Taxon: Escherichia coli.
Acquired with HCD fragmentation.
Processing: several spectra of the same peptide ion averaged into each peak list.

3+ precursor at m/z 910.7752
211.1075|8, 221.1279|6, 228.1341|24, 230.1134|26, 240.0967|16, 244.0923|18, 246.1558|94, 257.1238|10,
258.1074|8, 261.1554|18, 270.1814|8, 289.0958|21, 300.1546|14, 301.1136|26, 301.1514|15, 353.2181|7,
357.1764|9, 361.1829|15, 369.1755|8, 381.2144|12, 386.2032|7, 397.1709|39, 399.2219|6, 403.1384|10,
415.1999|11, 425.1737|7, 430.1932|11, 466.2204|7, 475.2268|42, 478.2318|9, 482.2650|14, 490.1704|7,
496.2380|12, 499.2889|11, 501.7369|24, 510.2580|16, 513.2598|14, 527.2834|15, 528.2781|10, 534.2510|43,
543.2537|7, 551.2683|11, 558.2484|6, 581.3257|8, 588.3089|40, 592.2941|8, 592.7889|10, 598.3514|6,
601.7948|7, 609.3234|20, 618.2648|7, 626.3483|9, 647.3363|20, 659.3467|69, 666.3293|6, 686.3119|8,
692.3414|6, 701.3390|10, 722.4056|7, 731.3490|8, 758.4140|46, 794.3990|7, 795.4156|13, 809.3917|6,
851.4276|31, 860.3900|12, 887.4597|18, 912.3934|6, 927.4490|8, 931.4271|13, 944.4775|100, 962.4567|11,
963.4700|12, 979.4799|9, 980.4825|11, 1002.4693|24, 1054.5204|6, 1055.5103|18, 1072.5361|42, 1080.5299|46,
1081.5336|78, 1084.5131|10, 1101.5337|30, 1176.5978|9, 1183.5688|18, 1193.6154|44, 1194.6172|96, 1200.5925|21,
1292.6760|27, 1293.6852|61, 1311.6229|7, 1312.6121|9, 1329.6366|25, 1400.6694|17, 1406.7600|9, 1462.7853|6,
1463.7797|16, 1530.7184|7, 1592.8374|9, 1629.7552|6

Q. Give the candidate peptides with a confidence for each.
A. C(+57.02)QNSKLEAAVTQAEQQGEVALNDAR
Posterior probability: 0.99

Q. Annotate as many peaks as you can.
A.
internal LN: 228.1341
internal TQ: 230.1134
internal EQ-H2O: 240.0967
y2: 246.1558
internal QQ: 257.1238
internal EQ: 258.1074
b2: 289.0958
internal EVA: 300.1546
internal NDA: 301.1136
internal TQA: 301.1514
b6-H2O++: 357.1764
y3: 361.1829
b3: 403.1384
internal TQAE: 430.1932
b8++: 466.2204
y4: 475.2268
b4: 490.1704
b9++: 501.7369
b10++: 551.2683
y5: 588.3089
b11-H2O++: 592.7889
b11++: 601.7948
b5: 618.2648
y6: 659.3467
b13-H2O++: 692.3414
b13++: 701.3390
b6: 731.3490
y7: 758.4140
b7: 860.3900
y8: 887.4597
y9-NH3: 927.4490
b8: 931.4271
y9: 944.4775
b9: 1002.4693
y10-H2O: 1054.5204
y10-NH3: 1055.5103
y10: 1072.5361
b10-NH3: 1084.5131
b10: 1101.5337
y11-NH3: 1183.5688
y11: 1200.5925
y12-H2O: 1311.6229
y12-H2O M+1: 1312.6121
y12: 1329.6366
y13: 1400.6694
b14: 1530.7184